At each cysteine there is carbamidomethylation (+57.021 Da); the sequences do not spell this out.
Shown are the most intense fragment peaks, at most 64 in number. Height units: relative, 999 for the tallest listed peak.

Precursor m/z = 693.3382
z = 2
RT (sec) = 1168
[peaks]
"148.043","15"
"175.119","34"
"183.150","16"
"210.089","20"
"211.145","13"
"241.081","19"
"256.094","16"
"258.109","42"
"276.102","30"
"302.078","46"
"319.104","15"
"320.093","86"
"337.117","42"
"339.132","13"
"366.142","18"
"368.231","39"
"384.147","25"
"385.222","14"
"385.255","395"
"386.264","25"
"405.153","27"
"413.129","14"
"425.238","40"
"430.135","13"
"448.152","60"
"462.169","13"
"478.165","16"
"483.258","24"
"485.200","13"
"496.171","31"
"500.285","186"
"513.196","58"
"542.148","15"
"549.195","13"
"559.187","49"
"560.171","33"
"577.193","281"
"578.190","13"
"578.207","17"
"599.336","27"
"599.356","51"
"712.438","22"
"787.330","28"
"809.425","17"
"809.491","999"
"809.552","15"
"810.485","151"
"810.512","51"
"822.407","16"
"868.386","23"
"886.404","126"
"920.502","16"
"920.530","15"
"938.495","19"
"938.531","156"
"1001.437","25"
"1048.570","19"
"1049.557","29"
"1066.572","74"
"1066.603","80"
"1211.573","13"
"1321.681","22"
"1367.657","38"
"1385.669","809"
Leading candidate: DGM[Oxidation]QEPLVDPLR (very strong)
Chemical formula: C58H96N16O21S | Matched intensity: 88%
Annotation: y1 = 175.119, y3 = 385.255, y4 = 500.285, y5 = 599.356, y6 = 712.438, y7 = 809.491, y8 = 938.531, y9 = 1066.603, b3 = 320.093, b4 = 448.152, b5 = 577.193, b7 = 787.330, b8 = 886.404, b9 = 1001.437, b11 = 1211.573, y3-NH3 = 368.231, y4-NH3 = 483.258, y8-H2O = 920.530, y9-H2O = 1048.570, y9-NH3 = 1049.557, b3-CH4SO = 256.094, b3-H2O = 302.078, b4-CH4SO = 384.147, b4-H2O = 430.135, b5-CH4SO = 513.196, b5-H2O = 559.187, b5-NH3 = 560.171, b8-CH4SO = 822.407, b8-H2O = 868.386, a5 = 549.195, p = 1385.669, PL-CO internal = 183.150, PL internal = 211.145, QE internal = 258.109, M[Oxidation]Q internal = 276.102, PLVD internal = 425.238, GM[Oxidation]QE internal = 462.169, y3 isotope = 386.264, b5 isotope = 578.190, y7 isotope = 810.485

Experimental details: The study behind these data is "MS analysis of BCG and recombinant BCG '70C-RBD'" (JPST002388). Experimental condition: organism: Mycobacterium bovis BCG; medium: Sauton medium; extract: SDS-PAGE gel band, in-gel trypsin digest. The proteins were cleaved with trypsin. Recorded on TripleTOF 5600.